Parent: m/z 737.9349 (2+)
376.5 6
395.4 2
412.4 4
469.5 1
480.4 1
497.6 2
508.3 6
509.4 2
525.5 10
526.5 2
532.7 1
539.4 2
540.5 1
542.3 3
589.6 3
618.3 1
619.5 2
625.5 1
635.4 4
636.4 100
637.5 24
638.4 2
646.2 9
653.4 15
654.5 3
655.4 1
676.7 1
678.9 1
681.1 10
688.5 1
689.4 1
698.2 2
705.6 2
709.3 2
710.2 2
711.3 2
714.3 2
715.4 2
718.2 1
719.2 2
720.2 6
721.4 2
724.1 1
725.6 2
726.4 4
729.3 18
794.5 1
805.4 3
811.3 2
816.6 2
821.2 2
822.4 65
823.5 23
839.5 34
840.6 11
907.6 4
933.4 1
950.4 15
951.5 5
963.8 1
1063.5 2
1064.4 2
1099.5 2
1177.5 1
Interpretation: AILNLQWPYK(+229.16)
Chance of being right: 0.99
Runners-up: none found
PTMs: a TMT 6/10/11-plex tag on K10; Elemental formula: C69[13C]4H112N15[15N]O16; Calculated monoisotopic mass: 1473.8547 Da; Error: +0.4 ppm; Protein match: Integrin alpha-V (Itgav, P43406); Position in protein: 823-832; Order not fixed by the main ion series: A1-I2, P8-Y9
Interpreted peaks: y1 (376.5), y3 (636.4), y4 (822.4), y5 (950.4), y7^2+ (589.6), y8^2+ (646.2), b4 (412.4), b5 (525.5), b6 (653.4), b7 (839.5), b9 (1099.5), y4-17 (805.4), b5-17 (508.3), b6-18 (635.4), b5-17 isotope (509.4), b5 isotope (526.5), y3 isotope (637.5), b6 isotope (654.5), y4 isotope (823.5), b7 isotope (840.6), y5 isotope (951.5)

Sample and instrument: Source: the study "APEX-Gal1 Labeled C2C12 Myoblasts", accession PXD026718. Species of origin: Mus musculus. Experimental condition: strain: C2C12; material: myoblast cells; treatment: APEX-galectin-1 proximity labeling; extract: streptavidin enrichment of biotinylated proteins. Cleaved with trypsin. Acquisition details: instrument Orbitrap Fusion, fragmentation CID. Fragment tolerance: 0.5 m/z.